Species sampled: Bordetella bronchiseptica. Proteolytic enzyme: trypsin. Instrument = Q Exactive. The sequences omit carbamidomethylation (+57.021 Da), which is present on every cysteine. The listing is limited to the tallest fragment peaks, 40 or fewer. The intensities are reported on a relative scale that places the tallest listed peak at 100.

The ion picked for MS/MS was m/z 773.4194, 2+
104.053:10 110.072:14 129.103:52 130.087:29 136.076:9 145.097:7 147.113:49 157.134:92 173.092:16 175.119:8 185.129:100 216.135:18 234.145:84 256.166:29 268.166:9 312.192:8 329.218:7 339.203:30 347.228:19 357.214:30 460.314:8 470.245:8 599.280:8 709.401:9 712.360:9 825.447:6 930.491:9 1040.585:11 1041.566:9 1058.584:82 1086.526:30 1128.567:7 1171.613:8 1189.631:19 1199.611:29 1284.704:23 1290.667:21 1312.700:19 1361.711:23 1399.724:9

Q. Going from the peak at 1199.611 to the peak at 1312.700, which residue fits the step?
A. Gap of 113.089 observed, consistent with residue mass 113.084 for leucine or isoleucine (L/I).

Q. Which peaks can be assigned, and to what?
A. 147.11 y1; 234.15 y2; 347.23 y3; 460.31 y4; 1058.58 y9; 1189.63 y10; 1290.67 y11; 1361.71 y12; 185.13 b2; 256.17 b3; 357.21 b4; 1086.53 b10; 1199.61 b11; 1312.70 b12; 1399.72 b13; 129.10 y1-H2O; 130.09 y1-NH3; 216.14 y2-H2O; 329.22 y3-H2O; 1040.59 y9-H2O; 1041.57 y9-NH3; 1171.61 y10-H2O; 339.20 b4-H2O; 470.25 b5-H2O; 157.13 a2; 1284.70 a12; 145.10 internal-AT-CO; 173.09 internal-AT; 599.28 internal-PSREE; 712.36 internal-PSREEL; 104.05 imm. M

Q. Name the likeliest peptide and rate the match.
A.
1. ALATMPSREELLSK, probability 0.99